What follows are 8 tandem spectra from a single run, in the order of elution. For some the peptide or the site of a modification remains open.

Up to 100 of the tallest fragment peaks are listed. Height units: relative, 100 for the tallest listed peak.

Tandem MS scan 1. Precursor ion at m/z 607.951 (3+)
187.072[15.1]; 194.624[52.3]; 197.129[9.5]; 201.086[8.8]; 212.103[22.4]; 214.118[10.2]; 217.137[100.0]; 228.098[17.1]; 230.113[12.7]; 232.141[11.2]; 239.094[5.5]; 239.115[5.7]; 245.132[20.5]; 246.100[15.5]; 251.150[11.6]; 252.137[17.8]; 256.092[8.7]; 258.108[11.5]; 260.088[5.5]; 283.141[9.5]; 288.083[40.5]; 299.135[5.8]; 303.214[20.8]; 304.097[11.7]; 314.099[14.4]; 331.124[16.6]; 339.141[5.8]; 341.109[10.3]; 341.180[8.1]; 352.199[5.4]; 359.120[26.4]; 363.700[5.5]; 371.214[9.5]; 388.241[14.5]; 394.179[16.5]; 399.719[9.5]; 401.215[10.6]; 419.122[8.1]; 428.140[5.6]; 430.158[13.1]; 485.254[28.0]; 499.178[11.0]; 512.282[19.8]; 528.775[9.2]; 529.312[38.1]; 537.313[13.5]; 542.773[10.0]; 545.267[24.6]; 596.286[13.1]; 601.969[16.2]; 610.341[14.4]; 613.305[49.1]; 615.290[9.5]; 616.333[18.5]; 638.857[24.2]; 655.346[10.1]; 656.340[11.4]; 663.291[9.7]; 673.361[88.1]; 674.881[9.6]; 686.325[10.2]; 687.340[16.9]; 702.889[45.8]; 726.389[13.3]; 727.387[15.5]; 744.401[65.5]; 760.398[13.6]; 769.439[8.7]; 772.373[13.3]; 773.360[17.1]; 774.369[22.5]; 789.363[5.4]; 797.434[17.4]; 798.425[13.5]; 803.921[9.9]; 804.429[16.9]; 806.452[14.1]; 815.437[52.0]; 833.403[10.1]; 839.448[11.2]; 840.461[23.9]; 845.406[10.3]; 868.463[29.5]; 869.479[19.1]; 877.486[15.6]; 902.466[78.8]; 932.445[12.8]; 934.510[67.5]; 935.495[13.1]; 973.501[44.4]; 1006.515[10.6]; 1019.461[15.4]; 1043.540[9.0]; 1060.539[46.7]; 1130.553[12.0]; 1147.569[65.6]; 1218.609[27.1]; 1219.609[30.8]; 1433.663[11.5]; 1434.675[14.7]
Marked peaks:
internal AAS-H2O	212.103
a2	217.137
internal AAS	230.113
b2	245.132
internal DAA	258.108
internal GDD	288.083
y2	303.214
internal MGD	304.097
internal GDDA	359.120
y7-H2O^2+	363.700
internal MGDD	419.122
y4-NH3	512.282
y4	529.312
y5	616.333
y6-H2O	655.346
y6-NH3	656.340
y6	673.361
y7-H2O	726.389
y7-H2O M+1	727.387
y7	744.401
y8-H2O	797.434
y8	815.437
y9	902.466
y10	973.501
y11	1060.539
y12-NH3	1130.553
y12	1147.569
y13	1218.609
y13 M+1	1219.609
Proposed sequence: LMGDDAASSASAAGSPERK with an M+1 precursor (99%)
Modified residues: none; Share of listed intensity explained: 47%; From protein: Uncharacterized protein (LMXM_07_0570, E9AL69); Residues: 80-98; Order not shown by the fragments: L1-M2, G3-A6, P16-E17, R18-K19

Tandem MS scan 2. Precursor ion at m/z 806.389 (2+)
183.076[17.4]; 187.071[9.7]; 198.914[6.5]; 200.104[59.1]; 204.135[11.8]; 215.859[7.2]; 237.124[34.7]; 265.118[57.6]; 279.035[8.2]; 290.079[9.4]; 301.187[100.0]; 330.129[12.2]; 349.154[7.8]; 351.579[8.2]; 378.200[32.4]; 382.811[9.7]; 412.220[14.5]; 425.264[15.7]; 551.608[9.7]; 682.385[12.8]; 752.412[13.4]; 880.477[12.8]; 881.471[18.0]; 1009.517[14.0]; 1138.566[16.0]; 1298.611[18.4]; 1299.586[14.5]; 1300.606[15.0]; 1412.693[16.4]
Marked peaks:
b2-NH3	183.076
b2	200.104
y3	425.264
y6	752.412
y7	880.477
y8	1009.517
y9	1138.566
y10	1298.611
Proposed sequence: AQLC(cam)EEQAQQHLR with an M+1 precursor (99%)
Modified residues: carbamidomethylation on C4; Share of listed intensity explained: 29%; From protein: Uncharacterized protein (LMXM_08_29_0350, E9AM44); Residues: 738-750; Order not shown by the fragments: A1-Q2, A8-Q10, H11-R13

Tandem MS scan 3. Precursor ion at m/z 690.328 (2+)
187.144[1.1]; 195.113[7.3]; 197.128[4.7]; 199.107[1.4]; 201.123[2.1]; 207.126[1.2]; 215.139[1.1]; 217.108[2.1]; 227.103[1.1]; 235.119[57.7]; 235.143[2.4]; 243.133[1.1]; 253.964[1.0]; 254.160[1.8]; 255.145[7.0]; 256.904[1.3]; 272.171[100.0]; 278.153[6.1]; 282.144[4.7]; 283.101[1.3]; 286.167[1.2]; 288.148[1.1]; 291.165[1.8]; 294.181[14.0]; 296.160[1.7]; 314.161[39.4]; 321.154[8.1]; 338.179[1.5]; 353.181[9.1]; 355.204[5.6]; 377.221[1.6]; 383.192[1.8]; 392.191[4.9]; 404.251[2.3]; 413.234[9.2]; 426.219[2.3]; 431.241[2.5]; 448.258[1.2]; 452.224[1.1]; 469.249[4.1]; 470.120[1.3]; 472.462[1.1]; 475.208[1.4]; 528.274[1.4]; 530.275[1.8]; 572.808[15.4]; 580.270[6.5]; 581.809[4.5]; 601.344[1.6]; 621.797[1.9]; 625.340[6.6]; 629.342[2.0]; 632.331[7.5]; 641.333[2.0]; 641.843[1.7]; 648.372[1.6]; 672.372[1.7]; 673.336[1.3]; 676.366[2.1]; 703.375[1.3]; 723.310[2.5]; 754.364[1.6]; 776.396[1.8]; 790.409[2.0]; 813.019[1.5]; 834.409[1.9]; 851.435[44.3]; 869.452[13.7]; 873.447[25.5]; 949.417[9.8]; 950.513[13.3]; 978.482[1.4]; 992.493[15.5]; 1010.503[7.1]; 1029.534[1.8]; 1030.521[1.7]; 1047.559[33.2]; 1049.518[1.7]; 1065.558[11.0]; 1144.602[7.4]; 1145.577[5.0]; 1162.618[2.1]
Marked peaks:
internal PP	195.113
internal PV	197.128
internal PE-CO	199.107
a2	207.126
b2-H2O	217.108
internal PE	227.103
b2	235.119
y2-H2O	254.160
y2-NH3	255.145
y2	272.171
internal PPV	294.181
b3-H2O	314.161
y3-H3PO4	355.204
internal VPEG	383.192
b4-H2O	413.234
y8-H3PO4^2+	426.219
b4	431.241
y4-H3PO4	469.249
y8^2+	475.208
y11-H3PO4^2+	572.808
y11^2+	621.797
y6-H3PO4	625.340
parent-H3PO4^2+	641.333
y6	723.310
y8-H3PO4	851.435
y8	949.417
y9-H3PO4	950.513
b10-H3PO4	1010.503
y10-H3PO4	1047.559
y11-H3PO4	1144.602
Proposed sequence: HPPVPEGVNT(ph)PR (99%)
Modified residues: phosphorylation on T10; Share of listed intensity explained: 69%; From protein: Uncharacterized protein (LMXM_04_0050, E9AJY9); Residues: 173-184; Order not shown by the fragments: P3-V4, P5-E6, G7-T10, P11-R12

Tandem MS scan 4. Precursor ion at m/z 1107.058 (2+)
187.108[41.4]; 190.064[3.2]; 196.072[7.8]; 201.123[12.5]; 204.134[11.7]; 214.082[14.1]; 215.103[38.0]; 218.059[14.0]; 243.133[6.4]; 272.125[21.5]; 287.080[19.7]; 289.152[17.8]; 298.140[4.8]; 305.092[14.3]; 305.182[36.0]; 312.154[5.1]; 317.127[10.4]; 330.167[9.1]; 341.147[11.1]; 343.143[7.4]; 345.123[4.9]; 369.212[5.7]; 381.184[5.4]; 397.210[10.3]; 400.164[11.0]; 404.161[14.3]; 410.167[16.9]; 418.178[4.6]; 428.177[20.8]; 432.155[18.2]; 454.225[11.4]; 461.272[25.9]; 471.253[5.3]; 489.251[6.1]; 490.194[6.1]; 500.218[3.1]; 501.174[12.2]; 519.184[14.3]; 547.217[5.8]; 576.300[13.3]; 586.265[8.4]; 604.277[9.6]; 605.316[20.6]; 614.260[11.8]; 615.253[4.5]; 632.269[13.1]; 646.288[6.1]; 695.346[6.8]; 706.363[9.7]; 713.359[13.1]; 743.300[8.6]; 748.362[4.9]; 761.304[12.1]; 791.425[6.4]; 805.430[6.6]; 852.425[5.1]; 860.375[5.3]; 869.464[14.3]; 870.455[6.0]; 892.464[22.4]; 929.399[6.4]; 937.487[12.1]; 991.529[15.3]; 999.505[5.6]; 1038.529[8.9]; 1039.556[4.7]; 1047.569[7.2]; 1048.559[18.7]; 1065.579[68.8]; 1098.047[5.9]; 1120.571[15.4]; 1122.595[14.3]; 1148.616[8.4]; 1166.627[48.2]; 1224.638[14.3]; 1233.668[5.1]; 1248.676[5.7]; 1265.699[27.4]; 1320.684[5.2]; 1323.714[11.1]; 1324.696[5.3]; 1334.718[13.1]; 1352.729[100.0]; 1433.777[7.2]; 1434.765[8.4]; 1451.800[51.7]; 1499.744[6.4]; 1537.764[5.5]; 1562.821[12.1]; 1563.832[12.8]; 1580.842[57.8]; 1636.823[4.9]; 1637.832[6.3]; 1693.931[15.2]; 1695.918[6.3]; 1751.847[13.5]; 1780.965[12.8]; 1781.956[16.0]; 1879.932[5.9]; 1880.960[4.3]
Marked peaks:
a2	187.108
internal GC(cam)-CO	190.064
internal SI	201.123
y2	204.134
b2	215.103
internal GC(cam)	218.059
internal IE	243.133
b3	272.125
internal GC(cam)S-H2O	287.080
internal GC(cam)S	305.092
y3	305.182
internal SIE-H2O	312.154
internal VGC(cam)	317.127
internal SIE	330.167
a4	404.161
internal GC(cam)SI	418.178
b4	432.155
y5	461.272
internal C(cam)SIE	490.194
b5-H2O	501.174
b5	519.184
y6	576.300
a6	604.277
internal PVRHD	605.316
b6-H2O	614.260
b6	632.269
y7-H2O	695.346
y7	713.359
b7-H2O	743.300
b7	761.304
y8-NH3	852.425
b8	860.375
y8	869.464
b9-H2O	929.399
y19^2+	999.505
y10-H2O	1047.569
y10-NH3	1048.559
y10	1065.579
parent-NH3^2+	1098.047
y11-H2O	1148.616
y11	1166.627
y12-NH3	1248.676
y12	1265.699
y13-H2O	1334.718
y13	1352.729
y14-H2O	1433.777
y14-NH3	1434.765
y14	1451.800
b14	1499.744
y15-H2O	1562.821
y15-NH3	1563.832
y15	1580.842
b15	1636.823
b15 M+1	1637.832
y16	1693.931
b16	1751.847
y17	1780.965
y17 M+1	1781.956
Proposed sequence: DVGC(cam)SIEVSVTPVRHDGVTGK with an M+1 precursor (99%)
Modified residues: carbamidomethylation on C4; Share of listed intensity explained: 73%; From protein: Uncharacterized protein (LMXM_31_3010, E9B384); Residues: 702-722; Order not shown by the fragments: D1-V2, P12-V13, G17-V18, G20-K21

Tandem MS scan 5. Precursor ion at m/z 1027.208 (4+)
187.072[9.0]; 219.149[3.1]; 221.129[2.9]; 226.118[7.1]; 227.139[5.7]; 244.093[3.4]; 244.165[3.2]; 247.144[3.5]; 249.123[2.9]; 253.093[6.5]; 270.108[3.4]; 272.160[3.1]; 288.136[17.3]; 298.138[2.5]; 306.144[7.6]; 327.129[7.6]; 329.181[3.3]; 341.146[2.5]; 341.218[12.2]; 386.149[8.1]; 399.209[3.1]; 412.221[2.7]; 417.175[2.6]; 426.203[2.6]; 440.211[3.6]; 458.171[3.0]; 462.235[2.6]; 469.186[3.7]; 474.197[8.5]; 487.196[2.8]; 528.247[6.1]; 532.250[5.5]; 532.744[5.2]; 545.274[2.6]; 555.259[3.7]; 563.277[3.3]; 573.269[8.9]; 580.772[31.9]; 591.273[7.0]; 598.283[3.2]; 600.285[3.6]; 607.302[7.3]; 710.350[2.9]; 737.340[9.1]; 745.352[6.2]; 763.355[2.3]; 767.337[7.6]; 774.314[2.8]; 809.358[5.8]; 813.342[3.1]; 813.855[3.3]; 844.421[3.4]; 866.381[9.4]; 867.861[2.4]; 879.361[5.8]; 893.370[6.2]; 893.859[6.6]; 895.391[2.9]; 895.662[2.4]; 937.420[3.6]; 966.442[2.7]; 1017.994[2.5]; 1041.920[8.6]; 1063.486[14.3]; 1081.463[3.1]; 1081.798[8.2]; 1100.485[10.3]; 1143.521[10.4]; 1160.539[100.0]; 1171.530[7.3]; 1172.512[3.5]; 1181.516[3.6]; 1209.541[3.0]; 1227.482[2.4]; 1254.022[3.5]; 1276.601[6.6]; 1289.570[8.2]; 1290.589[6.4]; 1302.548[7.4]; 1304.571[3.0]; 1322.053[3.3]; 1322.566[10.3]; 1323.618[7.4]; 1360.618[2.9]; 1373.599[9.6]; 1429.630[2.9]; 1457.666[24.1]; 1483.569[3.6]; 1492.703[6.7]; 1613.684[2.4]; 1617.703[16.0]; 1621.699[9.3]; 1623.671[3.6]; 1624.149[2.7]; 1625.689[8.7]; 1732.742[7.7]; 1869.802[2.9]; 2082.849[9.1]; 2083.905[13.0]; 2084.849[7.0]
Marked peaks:
internal GE	187.072
internal FV-CO	219.149
internal TF-CO	221.129
internal PGA	226.118
internal GEG	244.093
a3	244.165
internal FV	247.144
internal TF	249.123
internal HD	253.093
b3	272.160
internal GTF-H2O	288.136
internal PAE	298.138
internal GTF	306.144
b4	329.181
internal PGAC(cam)	386.149
y3	399.209
b5-H2O	440.211
internal C(cam)PAE	458.171
internal PGAC(cam)T	487.196
y9^2+	532.250
y10^2+	580.772
b7-H2O	598.283
internal PGAC(cam)TI	600.285
y5	607.302
b8-H2O	745.352
b8	763.355
y6	767.337
y14^2+	809.358
b9-H2O	844.421
y7	895.391
y8	966.442
y9	1063.486
y29^3+	1081.463
y29^3+ M+1	1081.798
y10-NH3	1143.521
y10	1160.539
y11	1289.570
y23^2+	1322.053
y23^2+ M+1	1322.566
y12	1360.618
y13	1457.666
y14	1617.703
y29^2+	1621.699
y15	1732.742
y16	1869.802
Proposed sequence: TAVGEGTFVPGAC(cam)TIHEAYAMAHDC(cam)PAEPPAQC(cam)HASHR with an M+2 precursor (90%)
Modified residues: carbamidomethylation on C13, carbamidomethylation on C25 and carbamidomethylation on C33; Share of listed intensity explained: 58%; From protein: Uncharacterized protein (LMXM_31_0360, E9B2F7); Residues: 191-228; Order not shown by the fragments: T1-V3, E5-F8, P10-I15, H16-A22, H34-A35, S36-R38

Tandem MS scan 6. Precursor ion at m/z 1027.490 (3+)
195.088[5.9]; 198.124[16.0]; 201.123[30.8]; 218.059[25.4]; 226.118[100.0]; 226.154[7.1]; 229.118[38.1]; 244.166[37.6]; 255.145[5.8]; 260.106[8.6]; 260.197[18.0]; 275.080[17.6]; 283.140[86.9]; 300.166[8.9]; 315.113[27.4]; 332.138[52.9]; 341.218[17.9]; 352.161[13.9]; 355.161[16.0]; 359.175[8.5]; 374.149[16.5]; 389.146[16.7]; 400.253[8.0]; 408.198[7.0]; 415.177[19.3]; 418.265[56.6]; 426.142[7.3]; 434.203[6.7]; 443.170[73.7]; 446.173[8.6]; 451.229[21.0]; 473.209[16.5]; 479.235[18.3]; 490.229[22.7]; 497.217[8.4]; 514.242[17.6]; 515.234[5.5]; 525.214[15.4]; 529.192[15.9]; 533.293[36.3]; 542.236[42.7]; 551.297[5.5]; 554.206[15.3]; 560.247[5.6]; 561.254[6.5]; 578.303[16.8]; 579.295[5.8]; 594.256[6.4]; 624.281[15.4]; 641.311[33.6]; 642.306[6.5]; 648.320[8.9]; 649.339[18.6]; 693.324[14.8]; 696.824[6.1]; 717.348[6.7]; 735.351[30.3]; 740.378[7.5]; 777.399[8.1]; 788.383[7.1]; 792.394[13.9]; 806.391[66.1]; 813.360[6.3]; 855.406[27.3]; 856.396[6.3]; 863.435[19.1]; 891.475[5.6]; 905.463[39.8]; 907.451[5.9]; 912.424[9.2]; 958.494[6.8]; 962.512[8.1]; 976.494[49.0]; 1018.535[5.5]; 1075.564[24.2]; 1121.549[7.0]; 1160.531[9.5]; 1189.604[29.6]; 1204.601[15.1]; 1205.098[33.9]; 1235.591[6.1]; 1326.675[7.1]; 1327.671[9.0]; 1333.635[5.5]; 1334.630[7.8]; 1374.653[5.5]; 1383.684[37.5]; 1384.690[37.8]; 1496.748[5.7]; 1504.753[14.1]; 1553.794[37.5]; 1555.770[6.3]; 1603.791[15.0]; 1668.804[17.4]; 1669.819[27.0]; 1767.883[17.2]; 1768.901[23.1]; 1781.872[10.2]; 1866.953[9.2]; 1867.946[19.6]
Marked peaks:
a2	201.123
b2	229.118
y2	260.197
internal GPQ	283.140
internal C(cam)GP	315.113
internal VAVA	341.218
y7-H2O^2+	359.175
b3	389.146
y4-H2O	400.253
internal GHNV	408.198
y4	418.265
internal C(cam)GPQ	443.170
b4	446.173
b5-H2O	525.214
y5	533.293
y6	648.320
y7-H2O	717.348
y7	735.351
y15-NH3^2+	740.378
y16^2+	777.399
y8-H2O	788.383
y8	806.391
y9	905.463
y10-H2O	958.494
y10	976.494
y11	1075.564
y12	1189.604
y24^2+	1205.098
y13	1326.675
y13 M+1	1327.671
y14	1383.684
y14 M+1	1384.690
y16	1553.794
y17	1668.804
y17 M+1	1669.819
y18	1767.883
y18 M+1	1768.901
y19	1866.953
y19 M+1	1867.946
Proposed sequence: VEC(cam)GPQPAN(deam)C(cam)VVVDGIGHNVAVASDDGTIK with an M+1 precursor (35%); VEC(cam)GPQPANC(cam)VVVDGIGHNVAVASDDGTIK with an M+2 precursor (35%); VEC(cam)GPQ(deam)PANC(cam)VVVDGIGHNVAVASDDGTIK with an M+1 precursor (15%)
From protein: Uncharacterized protein (LMXM_18_0470, E9ARI4); Residues: 550-579

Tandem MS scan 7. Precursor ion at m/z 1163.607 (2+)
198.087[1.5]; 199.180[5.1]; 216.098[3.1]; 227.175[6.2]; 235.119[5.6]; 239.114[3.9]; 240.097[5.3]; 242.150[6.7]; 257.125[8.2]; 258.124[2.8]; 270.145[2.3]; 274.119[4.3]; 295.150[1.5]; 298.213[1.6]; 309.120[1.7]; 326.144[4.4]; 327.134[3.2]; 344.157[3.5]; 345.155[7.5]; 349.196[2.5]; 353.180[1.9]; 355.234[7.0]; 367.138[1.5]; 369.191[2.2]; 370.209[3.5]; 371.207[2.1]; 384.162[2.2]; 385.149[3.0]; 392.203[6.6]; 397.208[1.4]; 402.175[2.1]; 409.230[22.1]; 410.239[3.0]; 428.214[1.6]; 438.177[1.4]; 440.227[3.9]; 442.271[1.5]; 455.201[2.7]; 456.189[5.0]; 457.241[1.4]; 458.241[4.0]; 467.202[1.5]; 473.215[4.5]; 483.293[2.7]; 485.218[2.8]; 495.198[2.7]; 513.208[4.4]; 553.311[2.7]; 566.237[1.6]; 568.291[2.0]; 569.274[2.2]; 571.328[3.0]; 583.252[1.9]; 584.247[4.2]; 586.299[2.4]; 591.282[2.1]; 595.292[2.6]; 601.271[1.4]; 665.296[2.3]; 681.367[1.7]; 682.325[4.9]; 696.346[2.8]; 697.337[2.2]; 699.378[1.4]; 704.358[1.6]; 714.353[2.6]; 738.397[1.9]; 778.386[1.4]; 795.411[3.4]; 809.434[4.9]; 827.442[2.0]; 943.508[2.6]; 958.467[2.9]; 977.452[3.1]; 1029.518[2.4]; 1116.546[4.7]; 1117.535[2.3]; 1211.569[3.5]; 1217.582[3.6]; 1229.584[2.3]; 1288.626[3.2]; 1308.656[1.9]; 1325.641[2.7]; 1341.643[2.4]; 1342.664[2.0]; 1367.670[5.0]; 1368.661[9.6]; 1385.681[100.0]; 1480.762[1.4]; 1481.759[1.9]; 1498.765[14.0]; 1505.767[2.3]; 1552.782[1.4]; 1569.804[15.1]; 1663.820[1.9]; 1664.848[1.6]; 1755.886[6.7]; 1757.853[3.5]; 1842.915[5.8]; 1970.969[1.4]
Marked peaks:
internal QS-H2O	198.087
a2	199.180
internal QS	216.098
b2	227.175
internal PH	235.119
internal LQ	242.150
internal QQ	257.125
internal WA	258.124
internal PAT	270.145
internal SW	274.119
y2-NH3	295.150
internal QQS-H2O	326.144
internal QQS	344.157
internal SWA	345.155
b3	355.234
internal LQQ	370.209
internal WAI	371.207
y3-NH3	392.203
internal QSW	402.175
y3	409.230
internal PATSA	428.214
internal LQQS	457.241
internal SWAI	458.241
internal QSWA	473.215
b4	483.293
y5	595.292
y6-NH3	665.296
y6	682.325
b6-H2O	738.397
y7-NH3	778.386
y7	795.411
b7-H2O	809.434
b7	827.442
y8	958.467
y9	1029.518
y10	1116.546
y11	1217.582
y12	1288.626
y13-H2O	1367.670
y13-NH3	1368.661
y13	1385.681
y14-H2O	1480.762
y14-H2O M+1	1481.759
y14	1498.765
y15-NH3	1552.782
y15	1569.804
y16	1755.886
y17	1842.915
y18	1970.969
Proposed sequence: LLQQSWAIPATSAYLSGEPHR with an M+1 precursor (99%)
Modified residues: none; Share of listed intensity explained: 72%; From protein: Uncharacterized protein (LMXM_36_3120, E9AT90); Residues: 492-512; Order not shown by the fragments: G17-E18, P19-R21

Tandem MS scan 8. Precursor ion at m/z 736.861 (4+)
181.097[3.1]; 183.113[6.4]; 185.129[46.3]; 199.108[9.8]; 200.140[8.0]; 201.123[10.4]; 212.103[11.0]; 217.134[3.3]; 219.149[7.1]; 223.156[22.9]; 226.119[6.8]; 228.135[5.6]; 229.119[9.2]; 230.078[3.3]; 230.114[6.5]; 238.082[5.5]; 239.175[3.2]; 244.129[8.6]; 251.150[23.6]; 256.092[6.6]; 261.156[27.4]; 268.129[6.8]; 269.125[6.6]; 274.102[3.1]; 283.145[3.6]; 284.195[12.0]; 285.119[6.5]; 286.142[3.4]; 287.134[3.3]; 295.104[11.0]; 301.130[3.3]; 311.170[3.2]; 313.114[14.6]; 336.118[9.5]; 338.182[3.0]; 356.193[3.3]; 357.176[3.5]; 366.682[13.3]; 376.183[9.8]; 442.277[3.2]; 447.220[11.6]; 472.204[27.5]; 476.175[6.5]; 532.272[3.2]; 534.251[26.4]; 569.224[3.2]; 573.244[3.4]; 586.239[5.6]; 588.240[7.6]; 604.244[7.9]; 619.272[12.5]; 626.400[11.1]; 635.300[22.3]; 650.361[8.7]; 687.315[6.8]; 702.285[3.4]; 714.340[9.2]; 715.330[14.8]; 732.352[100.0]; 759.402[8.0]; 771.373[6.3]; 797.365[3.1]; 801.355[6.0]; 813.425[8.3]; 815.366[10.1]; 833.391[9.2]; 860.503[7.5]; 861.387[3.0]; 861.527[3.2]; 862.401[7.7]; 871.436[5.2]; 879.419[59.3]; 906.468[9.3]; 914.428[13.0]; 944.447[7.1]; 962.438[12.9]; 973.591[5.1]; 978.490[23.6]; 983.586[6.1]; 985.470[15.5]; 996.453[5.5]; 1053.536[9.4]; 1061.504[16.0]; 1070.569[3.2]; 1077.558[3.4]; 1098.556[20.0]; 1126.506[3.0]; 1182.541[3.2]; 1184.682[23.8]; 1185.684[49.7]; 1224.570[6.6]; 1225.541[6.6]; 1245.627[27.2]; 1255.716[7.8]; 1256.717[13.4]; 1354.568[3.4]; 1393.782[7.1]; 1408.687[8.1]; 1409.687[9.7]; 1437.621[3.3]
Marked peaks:
internal PT-H2O	181.097
b2	185.129
internal PT	199.108
internal NL-CO	200.140
internal VE-CO	201.123
internal TQ-H2O	212.103
internal NL	228.135
internal VE	229.119
internal DN	230.078
internal TQ	230.114
y2-NH3	244.129
internal DGT-H2O	256.092
y2	261.156
internal VEG-H2O	268.129
internal GTQ-H2O	269.125
internal DGT	274.102
b3	284.195
internal VEG	286.142
internal GTQ	287.134
internal YH	301.130
internal YGD	336.118
internal PTSA	357.176
y7^2+	366.682
y3	376.183
y4	447.220
internal PTSAD	472.204
y5	534.251
y6	635.300
y7-H2O	714.340
y7-NH3	715.330
y7	732.352
b16-NH3^2+	861.387
y8-NH3	862.401
b8	871.436
y8	879.419
y17-H2O^2+	914.428
y9	978.490
b9	985.470
a10	1070.569
y10	1077.558
b10	1098.556
b11	1245.627
b12	1408.687
b12 M+1	1409.687
Proposed sequence: ALVEGTYHNLFYGDGTQVVFPTSADNK with an M+1 precursor (98%)
Modified residues: none; Share of listed intensity explained: 58%; From protein: Uncharacterized protein (LMXM_25_0715, E9AXE9); Residues: 183-209; Order not shown by the fragments: A1-L2, E4-H8, G13-Q17, N26-K27

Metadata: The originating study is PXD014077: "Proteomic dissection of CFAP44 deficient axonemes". Sample origin: Leishmania mexicana MHOM/GT/2001/U1103. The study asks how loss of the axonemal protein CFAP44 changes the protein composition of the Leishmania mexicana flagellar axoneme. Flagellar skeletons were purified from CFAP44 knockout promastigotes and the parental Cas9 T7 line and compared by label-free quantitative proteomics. Conditions of this sample: strain: MHOM/GT/2001/U1103 Cas9 T7; material: flagellar skeletons (axonemes) of promastigotes; genotype: parental (Cas9 T7); extract: detergent- and salt-insoluble flagellar skeleton fraction. Proteolysis: trypsin. Fragmentation by HCD; spectra measured on Q Exactive.